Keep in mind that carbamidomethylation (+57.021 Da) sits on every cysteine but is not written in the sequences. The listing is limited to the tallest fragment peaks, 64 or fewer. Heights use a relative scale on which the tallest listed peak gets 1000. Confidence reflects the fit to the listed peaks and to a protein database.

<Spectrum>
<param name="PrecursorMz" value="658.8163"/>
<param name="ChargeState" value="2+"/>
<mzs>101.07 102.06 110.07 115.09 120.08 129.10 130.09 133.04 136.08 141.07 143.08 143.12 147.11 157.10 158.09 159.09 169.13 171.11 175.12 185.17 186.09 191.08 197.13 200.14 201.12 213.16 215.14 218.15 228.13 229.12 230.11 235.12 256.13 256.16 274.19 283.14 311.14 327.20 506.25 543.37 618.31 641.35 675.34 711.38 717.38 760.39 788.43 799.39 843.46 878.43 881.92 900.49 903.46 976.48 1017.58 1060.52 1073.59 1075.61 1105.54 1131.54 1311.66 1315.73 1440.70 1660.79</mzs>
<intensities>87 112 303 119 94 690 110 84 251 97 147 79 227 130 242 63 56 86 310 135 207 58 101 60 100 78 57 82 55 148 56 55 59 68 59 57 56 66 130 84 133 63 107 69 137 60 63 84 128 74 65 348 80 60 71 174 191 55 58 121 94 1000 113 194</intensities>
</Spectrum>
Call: NAGGNWVDEQVK 0.90
PTMs: none
Theoretical neutral mass: 1315.6157 Da
Protein's organism: Streptomyces rimosus
Peak labels: 147.11 y1, 618.31 y5, 717.38 y6, 903.46 y7, 1131.54 y10, 186.09 b2, 129.10 y1-H2O, 130.09 y1-NH3, 158.09 a2, 101.07 Imm-Q, 102.06 Imm-E, 159.09 Imm-W

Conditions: Species: Streptomyces rimosus subsp. rimosus. Recorded for this sample: material: cells. The digest was prepared with trypsin. Data acquired on Q Exactive HF. These are deconvoluted peaks, so an ion of higher charge, the precursor included, can appear at its 1+ m/z.